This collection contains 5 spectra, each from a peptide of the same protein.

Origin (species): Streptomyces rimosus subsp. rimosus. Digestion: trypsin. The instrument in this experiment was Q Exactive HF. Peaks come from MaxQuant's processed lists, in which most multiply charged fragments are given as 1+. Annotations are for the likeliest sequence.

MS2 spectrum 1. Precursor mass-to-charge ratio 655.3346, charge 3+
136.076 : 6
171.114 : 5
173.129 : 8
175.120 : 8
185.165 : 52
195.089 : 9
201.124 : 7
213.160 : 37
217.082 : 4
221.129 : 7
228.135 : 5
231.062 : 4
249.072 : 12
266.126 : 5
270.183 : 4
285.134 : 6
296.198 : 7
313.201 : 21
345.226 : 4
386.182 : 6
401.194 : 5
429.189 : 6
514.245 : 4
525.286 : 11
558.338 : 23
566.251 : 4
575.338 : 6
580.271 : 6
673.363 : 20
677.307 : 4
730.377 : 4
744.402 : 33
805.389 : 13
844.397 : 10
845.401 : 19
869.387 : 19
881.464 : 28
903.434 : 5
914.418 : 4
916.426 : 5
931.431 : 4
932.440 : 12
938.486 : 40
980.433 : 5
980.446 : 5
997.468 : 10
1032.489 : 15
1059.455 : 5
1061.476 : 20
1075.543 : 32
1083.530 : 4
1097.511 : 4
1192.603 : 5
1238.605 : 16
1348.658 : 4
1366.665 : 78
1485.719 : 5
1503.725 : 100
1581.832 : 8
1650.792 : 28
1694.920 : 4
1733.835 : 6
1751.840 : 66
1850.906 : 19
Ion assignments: y1+ (175.120), y3+ (345.226), y5+ (558.338), y6+ (673.363), y7+ (744.402), y8+ (881.464), y9+ (938.486), y10+ (1075.543), y11+ (1238.605), y13+ (1366.665), y14+ (1503.725), y15+ (1650.792), y16+ (1751.840), y17+ (1850.906), b2+ (213.160), y13-H2O+ (1348.658), y14-H2O+ (1485.719), y16-H2O+ (1733.835), b3-H2O+ (296.198), a2+ (185.165), internal LG (171.114), internal VT-CO (173.129), internal HG (195.089), internal VT (201.124), internal HGA (266.126), internal VLG (270.183), internal FH (285.134), internal TFH (386.182), internal HGAY (429.189), immonium Y (136.076)
Likeliest peptide: IVTFHGAYHGHADNVLGR, 99%

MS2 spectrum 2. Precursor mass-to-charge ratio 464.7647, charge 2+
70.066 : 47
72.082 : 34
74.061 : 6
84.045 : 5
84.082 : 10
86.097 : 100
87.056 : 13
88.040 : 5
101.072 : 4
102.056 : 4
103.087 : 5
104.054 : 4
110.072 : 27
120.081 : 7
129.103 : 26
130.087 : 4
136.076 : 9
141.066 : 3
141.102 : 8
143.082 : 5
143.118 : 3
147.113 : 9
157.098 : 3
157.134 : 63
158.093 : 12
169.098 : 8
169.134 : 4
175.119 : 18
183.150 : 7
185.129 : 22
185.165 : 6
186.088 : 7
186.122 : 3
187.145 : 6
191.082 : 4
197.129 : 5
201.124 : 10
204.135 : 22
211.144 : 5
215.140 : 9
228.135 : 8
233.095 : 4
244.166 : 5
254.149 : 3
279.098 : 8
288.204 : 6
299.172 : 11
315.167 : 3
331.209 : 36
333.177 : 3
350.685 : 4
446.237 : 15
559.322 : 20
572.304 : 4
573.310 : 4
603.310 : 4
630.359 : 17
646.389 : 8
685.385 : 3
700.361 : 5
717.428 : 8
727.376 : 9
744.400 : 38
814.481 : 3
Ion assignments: y1+ (175.119), y3+ (331.209), y4+ (446.237), y5+ (559.322), y6+ (630.359), y7+ (744.400), b2+ (185.129), b3+ (299.172), y1-NH3+ (158.093), y7-NH3+ (727.376), a2+ (157.134), internal GV-CO (129.103), internal GV (157.098), internal NA (186.088), internal LN (228.135), immonium V (72.082), immonium L/I (86.097), immonium N (87.056), immonium D (88.040)
Likeliest peptide: ALNALDGVR, 99%

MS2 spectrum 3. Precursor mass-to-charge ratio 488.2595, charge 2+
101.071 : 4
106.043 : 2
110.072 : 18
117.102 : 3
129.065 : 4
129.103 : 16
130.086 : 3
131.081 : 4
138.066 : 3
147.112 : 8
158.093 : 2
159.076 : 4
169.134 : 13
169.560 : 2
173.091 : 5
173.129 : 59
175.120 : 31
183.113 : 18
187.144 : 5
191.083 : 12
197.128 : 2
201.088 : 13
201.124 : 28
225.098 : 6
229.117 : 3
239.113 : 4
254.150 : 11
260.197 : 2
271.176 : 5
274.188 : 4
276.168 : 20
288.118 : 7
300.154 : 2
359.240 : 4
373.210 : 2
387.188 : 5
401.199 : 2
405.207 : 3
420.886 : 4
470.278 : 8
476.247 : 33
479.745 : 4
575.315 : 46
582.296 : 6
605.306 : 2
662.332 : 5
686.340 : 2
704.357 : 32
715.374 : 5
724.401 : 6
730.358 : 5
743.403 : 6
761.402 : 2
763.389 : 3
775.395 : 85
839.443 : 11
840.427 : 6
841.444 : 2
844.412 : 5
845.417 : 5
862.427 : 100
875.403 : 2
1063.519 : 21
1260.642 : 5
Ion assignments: y1+ (175.120), y2+ (276.168), y3+ (405.207), y4+ (476.247), y5+ (575.315), y6+ (704.357), y7+ (775.395), y8+ (862.427), b2+ (201.124), b4+ (401.199), y1-NH3+ (158.093), y8-H2O+ (844.412), b2-H2O+ (183.113), b3-H2O+ (254.150), a2+ (173.129), a4+ (373.210), p-NH3++ (479.745), internal SA-CO (131.081), internal SA (159.076), internal AE-CO (173.091), internal AE (201.088), internal EV (229.117), internal SAE (288.118), internal AEV (300.154), internal SAEV (387.188), y8-H2O+ iso1 (845.417)
Likeliest peptide: ISAEVAETR, 99%

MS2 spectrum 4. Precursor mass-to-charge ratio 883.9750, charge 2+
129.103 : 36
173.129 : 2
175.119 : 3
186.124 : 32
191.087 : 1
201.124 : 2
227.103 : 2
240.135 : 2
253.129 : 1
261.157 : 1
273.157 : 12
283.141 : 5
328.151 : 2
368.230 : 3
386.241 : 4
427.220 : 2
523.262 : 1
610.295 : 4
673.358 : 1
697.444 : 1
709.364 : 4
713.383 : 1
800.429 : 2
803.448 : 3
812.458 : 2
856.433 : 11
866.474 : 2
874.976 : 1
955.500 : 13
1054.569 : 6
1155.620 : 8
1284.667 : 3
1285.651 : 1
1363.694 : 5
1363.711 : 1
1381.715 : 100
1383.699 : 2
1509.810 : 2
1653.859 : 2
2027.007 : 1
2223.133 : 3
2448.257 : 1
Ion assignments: y1+ (175.119), y4+ (523.262), y5+ (610.295), y6+ (709.364), y7+ (856.433), y8+ (955.500), y9+ (1054.569), y10+ (1155.620), y11+ (1284.667), y12+ (1381.715), y13+ (1509.810), y15+ (1653.859), b2+ (201.124), b4+ (386.241), b7+ (713.383), b8+ (812.458), y12-H2O+ (1363.694), b3-H2O+ (240.135), b4-H2O+ (368.230), a2+ (173.129), p-H2O++ (874.976), internal GK (186.124), internal PE (227.103), internal SGK (273.157), internal PET (328.151), internal PETV (427.220), internal PETVVF (673.358)
Likeliest peptide: LSGKPETVVFVSYANR, 99%

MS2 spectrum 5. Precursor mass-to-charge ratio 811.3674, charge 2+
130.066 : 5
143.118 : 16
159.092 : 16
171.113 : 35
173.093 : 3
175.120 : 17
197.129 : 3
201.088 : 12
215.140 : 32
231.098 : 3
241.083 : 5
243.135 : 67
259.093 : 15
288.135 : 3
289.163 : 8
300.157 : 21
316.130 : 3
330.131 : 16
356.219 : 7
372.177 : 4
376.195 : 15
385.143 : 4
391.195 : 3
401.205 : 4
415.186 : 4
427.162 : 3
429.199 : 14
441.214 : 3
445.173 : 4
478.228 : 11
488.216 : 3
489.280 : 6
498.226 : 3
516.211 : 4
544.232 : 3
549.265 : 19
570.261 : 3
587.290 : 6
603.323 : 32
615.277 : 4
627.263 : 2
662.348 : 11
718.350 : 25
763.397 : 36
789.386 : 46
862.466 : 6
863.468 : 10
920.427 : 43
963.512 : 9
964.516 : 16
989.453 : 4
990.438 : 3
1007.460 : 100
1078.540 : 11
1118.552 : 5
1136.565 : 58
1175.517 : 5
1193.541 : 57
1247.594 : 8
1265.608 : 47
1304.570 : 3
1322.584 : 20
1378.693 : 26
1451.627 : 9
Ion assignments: y1+ (175.120), y3+ (289.163), y4+ (376.195), y5+ (489.280), y6+ (603.323), y7+ (718.350), y8+ (789.386), y9+ (920.427), y10+ (1007.460), y11+ (1193.541), y12+ (1322.584), y13+ (1451.627), b2+ (171.113), b3+ (300.157), b4+ (429.199), b5+ (615.277), y10-H2O+ (989.453), y10-NH3+ (990.438), y12-H2O+ (1304.570), a2+ (143.118), a4+ (401.205), internal AE-CO (173.093), internal AE (201.088), internal EE-CO (231.098), internal EE-H2O (241.083), internal EE (259.093), internal EW-CO (288.135), internal EW (316.130), internal AEE (330.131), internal EEW-H2O (427.162), internal EEW (445.173), internal AEEW (516.211), immonium W (159.092)
Likeliest peptide: VAEEWSMADNLSGGR, 99%

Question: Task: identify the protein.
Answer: Linear gramicidin synthase subunit B (lgrB1, A0ABY3YSQ8).